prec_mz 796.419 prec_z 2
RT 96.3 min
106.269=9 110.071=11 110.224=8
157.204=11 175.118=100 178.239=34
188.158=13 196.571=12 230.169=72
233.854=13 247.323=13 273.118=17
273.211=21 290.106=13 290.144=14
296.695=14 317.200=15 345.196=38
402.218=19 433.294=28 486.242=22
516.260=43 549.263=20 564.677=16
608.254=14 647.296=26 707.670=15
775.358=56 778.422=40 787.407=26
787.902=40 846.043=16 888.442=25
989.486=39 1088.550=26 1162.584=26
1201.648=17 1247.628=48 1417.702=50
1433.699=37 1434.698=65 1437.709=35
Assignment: (tmt)-DGNMQLTVLTDR
Confidence in the match: 0.99
Molecular formula: C63[13C]4H115N18[15N]O23S
Matched intensity: 57%
Bond coverage: 11 of 11
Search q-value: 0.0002
Protein: Lysosomal alpha-mannosidase (MAN2B1, O46432)
Neutral mass: 1590.823 Da
Peak assignments:
106.269=9(?) 110.071=11(?) 110.224=8(?)
157.204=11(?) 175.118=100(y1) 178.239=34(?)
188.158=13(?) 196.571=12(?) 230.169=72(cleaved tag)
233.854=13(?) 247.323=13(?) 273.118=17(y2-NH3)
273.211=21(?) 290.106=13(?) 290.144=14(y2)
296.695=14(?) 317.200=15(a1) 345.196=38(b1)
402.218=19(b2) 433.294=28(?) 486.242=22(?)
516.260=43(b3) 549.263=20(?) 564.677=16(?)
608.254=14(?) 647.296=26(b4) 707.670=15(?)
775.358=56(b5) 778.422=40(?) 787.407=26(p-H2O(2+))
787.902=40(p-NH3(2+)) 846.043=16(?) 888.442=25(b6)
989.486=39(b7) 1088.550=26(b8) 1162.584=26(?)
1201.648=17(b9) 1247.628=48(y11) 1417.702=50(b11)
1433.699=37(?) 1434.698=65(?) 1437.709=35(?)

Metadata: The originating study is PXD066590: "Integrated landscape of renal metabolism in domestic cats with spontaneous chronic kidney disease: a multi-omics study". The biological source of the sample is Felis catus. Cleavage enzyme: trypsin. Instrument = Orbitrap Fusion Lumos.